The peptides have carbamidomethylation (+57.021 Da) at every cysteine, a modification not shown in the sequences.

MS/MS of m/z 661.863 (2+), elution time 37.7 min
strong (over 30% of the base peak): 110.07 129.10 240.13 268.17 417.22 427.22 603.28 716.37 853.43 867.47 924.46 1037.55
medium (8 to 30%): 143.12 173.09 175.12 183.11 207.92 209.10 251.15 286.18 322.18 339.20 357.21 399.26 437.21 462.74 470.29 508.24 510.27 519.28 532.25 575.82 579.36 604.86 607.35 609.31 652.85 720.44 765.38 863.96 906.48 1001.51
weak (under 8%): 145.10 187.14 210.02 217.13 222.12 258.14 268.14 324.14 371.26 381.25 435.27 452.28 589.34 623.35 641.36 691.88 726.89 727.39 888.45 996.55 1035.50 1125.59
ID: ATILAHLADAGNR (99%)
Modifications: none
Formula: C56H95N19O18
Explained intensity: 72%
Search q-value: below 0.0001
From protein: Cytochrome bc1 complex Rieske iron-sulfur subunit (RAM_11215, A0A9R0NU92)
Peak annotations: {"853.43": "y8", "924.46": "y9", "417.22": "y4", "716.37": "y7", "268.17": "b3-H2O", "603.28": "y6", "427.22": "y8++", "1037.55": "y10", "110.07": "imm H", "175.12": "y1", "286.18": "b3", "532.25": "y5", "462.74": "y9++", "399.26": "b4", "579.36": "a6", "173.09": "b2", "575.82": "y11++", "519.28": "y10++", "607.35": "b6", "720.44": "b7", "322.18": "int LAH", "652.85": "precursor-H2O++", "209.10": "int AH", "437.21": "int HLAD", "470.29": "b5", "251.15": "int HL", "510.27": "y10-H2O++", "435.27": "int ILAH", "371.26": "a4", "452.28": "b5-H2O", "145.10": "a2", "381.25": "b4-H2O", "589.34": "b6-H2O"}

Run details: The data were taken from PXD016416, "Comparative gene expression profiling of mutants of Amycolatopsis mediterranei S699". This sample is of Amycolatopsis mediterranei S699 origin. Cleavage enzyme: trypsin. Which instrument? Q Exactive.